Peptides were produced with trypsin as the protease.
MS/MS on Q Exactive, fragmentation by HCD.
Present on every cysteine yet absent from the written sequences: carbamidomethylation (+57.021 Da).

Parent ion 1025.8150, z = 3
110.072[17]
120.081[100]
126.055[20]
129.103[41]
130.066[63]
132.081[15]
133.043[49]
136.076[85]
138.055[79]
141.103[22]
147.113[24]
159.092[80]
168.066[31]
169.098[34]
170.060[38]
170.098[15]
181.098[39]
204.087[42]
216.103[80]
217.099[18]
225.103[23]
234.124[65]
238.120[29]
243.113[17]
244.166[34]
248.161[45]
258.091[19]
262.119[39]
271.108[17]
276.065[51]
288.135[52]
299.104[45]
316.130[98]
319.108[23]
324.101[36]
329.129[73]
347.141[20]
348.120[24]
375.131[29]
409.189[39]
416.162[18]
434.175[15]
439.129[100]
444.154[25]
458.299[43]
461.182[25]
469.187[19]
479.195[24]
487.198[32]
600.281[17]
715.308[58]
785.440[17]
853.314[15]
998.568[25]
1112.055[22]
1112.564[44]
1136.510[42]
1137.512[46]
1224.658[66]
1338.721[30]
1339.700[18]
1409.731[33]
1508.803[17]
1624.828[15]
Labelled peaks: 129.103 is y1-H2O | 133.043 is Imm-C(cam) | 136.076 is Imm-Y | 147.113 is y1 | 159.092 is Imm-W | 248.161 is y2 | 288.135 is a2 | 316.130 is b2 | 319.108 is internal ACS | 329.129 is internal PAC | 375.131 is internal CDV | 416.162 is internal PACS | 439.129 is internal YCD | 458.299 is y4 | 461.182 is b3-H2O | 479.195 is b3 | 487.198 is internal PACSA | 600.281 is internal PACSAL | 785.440 is y7 | 853.314 is b6 | 998.568 is y9 | 1112.055 is y21++ | 1112.564 is y21++ isotope | 1224.658 is y11 | 1338.721 is y12 | 1409.731 is y13 | 1508.803 is y14
Best match: WEYCDVPACSALDVANPEGRPTEPLTK 0.90
Modified residues: only the fixed ones
Order taken from the database: W1-E2, C4-V6, P7-D13, P17-E18, G19-R20, P21-E23, P24-L25